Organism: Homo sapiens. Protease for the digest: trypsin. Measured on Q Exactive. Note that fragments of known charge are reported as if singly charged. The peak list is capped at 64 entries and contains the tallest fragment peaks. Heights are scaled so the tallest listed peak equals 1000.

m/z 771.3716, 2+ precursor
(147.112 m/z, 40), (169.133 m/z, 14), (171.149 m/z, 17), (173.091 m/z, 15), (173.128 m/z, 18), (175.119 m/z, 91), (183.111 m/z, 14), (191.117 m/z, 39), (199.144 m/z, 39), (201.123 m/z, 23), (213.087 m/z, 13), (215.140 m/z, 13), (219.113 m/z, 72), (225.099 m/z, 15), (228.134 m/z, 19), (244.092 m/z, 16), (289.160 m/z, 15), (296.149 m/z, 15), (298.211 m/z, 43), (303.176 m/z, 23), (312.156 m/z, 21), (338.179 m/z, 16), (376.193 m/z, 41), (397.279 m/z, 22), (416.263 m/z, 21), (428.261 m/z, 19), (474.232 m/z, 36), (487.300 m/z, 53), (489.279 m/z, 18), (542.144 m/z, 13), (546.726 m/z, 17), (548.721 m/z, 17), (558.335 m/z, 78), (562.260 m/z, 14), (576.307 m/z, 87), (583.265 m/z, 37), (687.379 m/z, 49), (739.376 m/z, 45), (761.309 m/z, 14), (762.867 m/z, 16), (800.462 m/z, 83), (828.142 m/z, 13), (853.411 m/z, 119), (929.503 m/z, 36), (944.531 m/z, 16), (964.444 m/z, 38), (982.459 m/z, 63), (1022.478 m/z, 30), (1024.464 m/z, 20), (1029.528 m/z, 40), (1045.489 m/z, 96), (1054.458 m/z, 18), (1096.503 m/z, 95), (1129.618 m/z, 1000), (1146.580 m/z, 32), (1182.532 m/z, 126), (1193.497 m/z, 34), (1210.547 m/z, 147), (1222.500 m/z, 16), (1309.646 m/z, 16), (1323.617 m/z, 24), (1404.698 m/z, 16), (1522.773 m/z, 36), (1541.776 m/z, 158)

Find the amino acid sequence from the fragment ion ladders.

The precursor sits at m/z 771.3716 with charge 2+, so the neutral mass is 1540.729 Da.

y ladder, read from the C-terminal end, beginning with water plus a proton (19.018):
y1 175.119: +156.101 = R
y2 289.160: +114.041 = N
y3 376.193: +87.033 = S
y4 489.279: +113.086 = L/I
y5 576.307: +87.028 = S
y6 739.376: +163.069 = Y
y7 853.411: +114.035 = N
y8 982.459: +129.048 = E
y9 1096.503: +114.044 = N
y10 1210.547: +114.044 = N
y11 1323.617: +113.070 = L/I
Mass difference, last y ion to MH+: 218.12 = perhaps A + F (order unknown)

Combined: [218.12 Da]LNNENYSLSNR. These steps give only the mass of each gap. L = Leu or Ile.

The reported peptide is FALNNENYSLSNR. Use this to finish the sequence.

FA weighs 218.106, for the gap of 218.12.
Peptide mass: 1540.727 Da (calculated).

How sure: high, 99%
Annotation: 175.119 [y(1)]; 191.117 [a(2)]; 219.113 [b(2)]; 289.160 [y(2)]; 376.193 [y(3)]; 489.279 [y(4)]; 576.307 [y(5)]; 739.376 [y(6)]; 762.867 [p-NH3^2+]; 853.411 [y(7)]; 964.444 [y(8)-H2O]; 982.459 [y(8)]; 1096.503 [y(9)]; 1210.547 [y(10)]; 1323.617 [y(11)]